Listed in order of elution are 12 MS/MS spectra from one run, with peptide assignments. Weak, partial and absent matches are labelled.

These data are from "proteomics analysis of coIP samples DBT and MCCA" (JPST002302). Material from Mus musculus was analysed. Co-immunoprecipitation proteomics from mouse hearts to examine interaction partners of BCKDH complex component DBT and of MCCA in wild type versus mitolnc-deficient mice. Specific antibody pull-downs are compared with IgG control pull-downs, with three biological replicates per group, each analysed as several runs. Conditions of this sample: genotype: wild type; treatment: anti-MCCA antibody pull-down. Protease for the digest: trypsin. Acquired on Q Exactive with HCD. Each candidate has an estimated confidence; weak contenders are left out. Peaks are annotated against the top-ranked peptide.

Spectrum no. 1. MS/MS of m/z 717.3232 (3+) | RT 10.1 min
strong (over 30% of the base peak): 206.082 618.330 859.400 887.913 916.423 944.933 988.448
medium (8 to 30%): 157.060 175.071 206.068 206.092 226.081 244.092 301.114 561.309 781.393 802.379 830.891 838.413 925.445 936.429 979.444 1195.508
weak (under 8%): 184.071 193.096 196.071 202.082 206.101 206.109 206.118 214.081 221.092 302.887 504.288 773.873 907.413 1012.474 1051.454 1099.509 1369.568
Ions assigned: 859.400 (y18++); 916.423 (y19++); 944.933 (y20++); 988.448 (y21++); 1051.454 (b12+); 979.444 (y21-H2O++)
Interpretation: GGGSGNFM(+15.99)GRGGNFGGGGGNFGGR at M+3
P(correct): 90%

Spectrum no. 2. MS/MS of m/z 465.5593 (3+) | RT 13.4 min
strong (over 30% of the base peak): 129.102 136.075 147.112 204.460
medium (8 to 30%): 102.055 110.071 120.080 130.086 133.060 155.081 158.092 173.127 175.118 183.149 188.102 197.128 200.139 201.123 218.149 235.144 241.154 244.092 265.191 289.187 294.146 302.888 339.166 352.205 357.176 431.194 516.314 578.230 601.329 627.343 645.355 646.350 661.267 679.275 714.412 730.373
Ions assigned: 147.112 (y1+); 218.149 (y2+); 289.187 (y3+); 516.314 (y5+); 645.355 (y6+); 431.194 (b4+); 578.230 (b5+); 679.275 (b6+); 129.102 (y1-H2O+); 130.086 (y1-NH3+); 200.139 (y2-H2O+); 201.123 (y2-NH3+); 627.343 (y6-H2O+); 661.267 (b6-H2O+); 183.149 (a2+); 339.166 (internal ENL-H2O); 357.176 (internal ENL); 102.055 (imm(E))
Interpretation: LPM(+31.99)GM(+15.99)TAENLAAK
P(correct): 85%

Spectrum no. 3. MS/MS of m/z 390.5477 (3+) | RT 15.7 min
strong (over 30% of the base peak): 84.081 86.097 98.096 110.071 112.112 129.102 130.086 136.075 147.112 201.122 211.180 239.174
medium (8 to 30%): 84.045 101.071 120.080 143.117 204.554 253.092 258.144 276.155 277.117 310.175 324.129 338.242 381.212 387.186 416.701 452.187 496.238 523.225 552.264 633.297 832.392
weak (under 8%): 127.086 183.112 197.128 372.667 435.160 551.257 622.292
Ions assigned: 147.112 (y1+); 310.175 (y2+); 381.212 (y3+); 496.238 (y4+); 633.297 (y5+); 832.392 (y7+); 416.701 (y7++); 239.174 (b2+); 338.242 (b3+); 129.102 (y1-H2O+); 130.086 (y1-NH3+); 372.667 (y6-NH3++); 98.096 (a1+); 211.180 (a2+); 253.092 (internal HD); 324.129 (internal HDA); 452.187 (internal AQHD); 84.045 (imm(Q-NH3)); 84.081 (imm(K-NH3)); 86.097 (imm(L/I)); 101.071 (imm(Q)); 110.071 (imm(H)); 136.075 (imm(Y))
Interpretation: (+26.02)-VLVAQHDAYK
P(correct): 85%

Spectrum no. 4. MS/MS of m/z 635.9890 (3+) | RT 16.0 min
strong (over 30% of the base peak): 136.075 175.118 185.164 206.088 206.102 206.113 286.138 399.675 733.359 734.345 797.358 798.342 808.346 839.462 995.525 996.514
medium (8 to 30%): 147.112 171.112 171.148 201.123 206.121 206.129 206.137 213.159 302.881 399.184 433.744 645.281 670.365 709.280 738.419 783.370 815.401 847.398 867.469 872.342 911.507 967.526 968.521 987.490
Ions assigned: 175.118 (y1+); 797.358 (y6+); 399.184 (y6++); 847.398 (y14++); 213.159 (b2+); 738.419 (b7+); 867.469 (b8+); 996.514 (b9+); 733.359 (y6-CH4SO+); 815.401 (y14-CH4SO++); 185.164 (a2+); 136.075 (imm(Y))
Interpretation: VLSRPNAQ(+0.98)ELPSM(+15.99)YQR
P(correct): 35%
Could also be: VLSRPNAQELPSM(+15.99)YQ(+0.98)R - 30%
The site of the modification is ambiguous.

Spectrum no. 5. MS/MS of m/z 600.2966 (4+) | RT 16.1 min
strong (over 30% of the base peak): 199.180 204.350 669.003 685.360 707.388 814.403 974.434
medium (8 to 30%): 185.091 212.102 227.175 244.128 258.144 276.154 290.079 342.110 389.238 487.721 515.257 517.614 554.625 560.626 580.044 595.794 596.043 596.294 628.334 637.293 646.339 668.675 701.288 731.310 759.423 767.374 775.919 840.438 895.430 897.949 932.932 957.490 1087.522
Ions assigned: 276.154 (y2+); 389.238 (y3+); 646.339 (y5+); 759.423 (y6+); 707.388 (y12++); 775.919 (y13++); 517.614 (y13+++); 840.438 (y14++); 560.626 (y14+++); 897.949 (y15++); 258.144 (y2-H2O+); 628.334 (y5-H2O+); 212.102 (b2-H2O+); 701.288 (b6-H2O+); 932.932 (b16-NH3++); 595.794 (prec-H2O++++); 596.043 (prec-NH3++++); 596.294 (prec-NH3++++ M+1)
Interpretation: QTM(+15.99)QVDEHARPQTTLEQLQ(+0.98)K
P(correct): 90%

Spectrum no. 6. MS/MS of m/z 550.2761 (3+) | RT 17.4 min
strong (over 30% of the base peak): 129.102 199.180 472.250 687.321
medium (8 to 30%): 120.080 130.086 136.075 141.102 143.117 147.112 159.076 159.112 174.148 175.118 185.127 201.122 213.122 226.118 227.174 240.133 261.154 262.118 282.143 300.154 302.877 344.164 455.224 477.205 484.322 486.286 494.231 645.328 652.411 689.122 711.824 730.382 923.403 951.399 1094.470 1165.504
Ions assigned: 147.112 (y1+); 261.154 (y2+); 472.250 (y4+); 1094.470 (y10+); 1165.504 (y11+); 711.824 (y14++); 227.174 (b2+); 129.102 (y1-H2O+); 130.086 (y1-NH3+); 455.224 (y4-NH3+); 199.180 (a2+)
Interpretation: LIASVADDEAAVPNNK with a sodium ion in place of a proton (+21.982 Da) (unlocalised)
P(correct): 40%

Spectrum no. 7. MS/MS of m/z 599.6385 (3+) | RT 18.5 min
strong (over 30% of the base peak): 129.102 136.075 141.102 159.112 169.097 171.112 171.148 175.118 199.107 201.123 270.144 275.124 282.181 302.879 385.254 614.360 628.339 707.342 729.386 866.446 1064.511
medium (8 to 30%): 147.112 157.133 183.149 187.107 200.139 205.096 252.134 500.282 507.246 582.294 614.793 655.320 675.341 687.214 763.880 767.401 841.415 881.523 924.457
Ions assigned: 175.118 (y1+); 385.254 (y3+); 628.339 (y6+); 729.386 (y7+); 866.446 (y8+); 507.246 (y9++); 707.342 (y13++); 763.880 (y14++); 199.107 (b2+); 270.144 (b3+); 1064.511 (y10-CH4SO+); 675.341 (y13-CH4SO++); 252.134 (b3-H2O+); 171.112 (a2+); 141.102 (internal PA-CO); 159.112 (internal SV-CO); 169.097 (internal PA); 187.107 (internal SV); 201.123 (internal LS); 282.181 (internal PAL)
Interpretation: TPALSVVDM(+15.99)HTGGEPLR at M+1
P(correct): 99%

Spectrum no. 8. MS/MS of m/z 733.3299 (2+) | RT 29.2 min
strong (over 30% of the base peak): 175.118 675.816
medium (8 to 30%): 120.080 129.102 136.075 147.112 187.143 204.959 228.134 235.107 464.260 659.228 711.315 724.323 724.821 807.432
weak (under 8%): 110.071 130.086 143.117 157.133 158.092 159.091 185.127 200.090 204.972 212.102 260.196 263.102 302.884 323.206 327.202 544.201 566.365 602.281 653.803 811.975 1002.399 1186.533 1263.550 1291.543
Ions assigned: 175.118 (y1+); 464.260 (y4+); 807.432 (y7+); 602.281 (y11++); 675.816 (y12++); 263.102 (b2+); 659.228 (b6+); 1002.399 (b9+); 1291.543 (b12+); 158.092 (y1-NH3+); 1186.533 (y11-NH3+); 235.107 (a2+); 1263.550 (a12+); 724.323 (prec-H2O++); 724.821 (prec-NH3++); 120.080 (imm(F))
Interpretation: DFSATDLTEFAAR, carrying a sodium ion in place of a proton (+21.982 Da) at an undetermined site
P(correct): 35%

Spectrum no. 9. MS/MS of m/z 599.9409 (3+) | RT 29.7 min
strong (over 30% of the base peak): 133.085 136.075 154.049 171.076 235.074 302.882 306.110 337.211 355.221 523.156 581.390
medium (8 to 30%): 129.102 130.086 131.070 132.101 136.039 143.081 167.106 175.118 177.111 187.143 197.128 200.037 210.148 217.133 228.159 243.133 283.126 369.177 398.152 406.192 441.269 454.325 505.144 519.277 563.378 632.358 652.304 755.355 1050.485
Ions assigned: 132.101 (y1+); 283.126 (y2+); 398.152 (y3+); 755.355 (y6+); 1050.485 (y9+); 235.074 (b2+); 306.110 (b3+); 171.076 (b2-CH4SO+)
Interpretation: SM(+15.99)AASGNLGHTPFLDEL, carrying a sodium ion in place of a proton (+21.982 Da) at an undetermined site
P(correct): 40%

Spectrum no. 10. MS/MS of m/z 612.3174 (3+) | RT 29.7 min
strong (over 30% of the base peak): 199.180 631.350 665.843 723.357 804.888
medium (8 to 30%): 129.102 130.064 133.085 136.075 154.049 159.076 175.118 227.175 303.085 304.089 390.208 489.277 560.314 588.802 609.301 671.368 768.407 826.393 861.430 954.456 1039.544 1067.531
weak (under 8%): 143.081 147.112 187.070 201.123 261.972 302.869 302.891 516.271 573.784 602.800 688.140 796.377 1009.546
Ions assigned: 175.118 (y1+); 390.208 (y4+); 489.277 (y5+); 560.314 (y6+); 631.350 (y7+); 768.407 (y8+); 1009.546 (y10+); 573.784 (y11++); 609.301 (y12++); 665.843 (y13++); 723.357 (y14++); 804.888 (y15++); 861.430 (y16++); 227.175 (b2+); 826.393 (b7+); 954.456 (b8+); 1067.531 (b9+); 602.800 (b10++); 796.377 (y15-NH3++); 671.368 (b6-H2O+); 199.180 (a2+); 1039.544 (a9+); 143.081 (internal AA); 159.076 (internal AS); 136.075 (imm(Y))
Interpretation: LLYDLADQLHAAVGASR with a sodium ion in place of a proton (+21.982 Da); the site is not settled
P(correct): 90%

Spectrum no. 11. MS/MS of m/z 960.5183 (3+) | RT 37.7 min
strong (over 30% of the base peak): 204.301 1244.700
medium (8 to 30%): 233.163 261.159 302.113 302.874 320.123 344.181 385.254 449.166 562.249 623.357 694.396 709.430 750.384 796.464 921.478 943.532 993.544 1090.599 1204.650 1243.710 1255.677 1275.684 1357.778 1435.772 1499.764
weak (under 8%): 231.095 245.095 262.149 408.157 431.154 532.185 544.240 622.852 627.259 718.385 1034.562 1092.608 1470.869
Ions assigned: 623.357 (y5+); 694.396 (y6+); 993.544 (y9+); 1092.608 (y10+); 1255.677 (y11+); 1499.764 (y13+); 750.384 (y13++); 261.159 (b2+); 1435.772 (y13-CH4SO+); 718.385 (y13-CH4SO++); 233.163 (a2+)
Interpretation: FLIGAYSGLTSGLVPM(+15.99)YVGEIAPTHLR at M+1
P(correct): 85%
Could also be: FLIGAYSGLTSGLVP(+15.99)MYVGEIAPTHLR at M+1 - 5%
The site of the modification is ambiguous.

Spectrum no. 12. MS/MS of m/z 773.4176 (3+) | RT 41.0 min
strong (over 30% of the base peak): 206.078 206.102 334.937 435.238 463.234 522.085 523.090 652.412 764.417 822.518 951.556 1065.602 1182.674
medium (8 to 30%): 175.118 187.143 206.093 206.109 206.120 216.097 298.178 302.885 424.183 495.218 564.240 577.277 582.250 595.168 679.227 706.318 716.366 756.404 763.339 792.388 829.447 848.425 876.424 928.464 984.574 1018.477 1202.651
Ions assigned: 984.574 (y8+); 1182.674 (y10+); 424.183 (b4+); 495.218 (b5+); 582.250 (b6+); 792.388 (b8+); 564.240 (b6-H2O+)
Interpretation: QPSQ(-17.03)ASPLASSVPTSYFLLTLK
P(correct): 20%
Could also be: Q(-17.03)PSQASPLASSVPTSYFLLTLK - 15%
The site of the modification is ambiguous.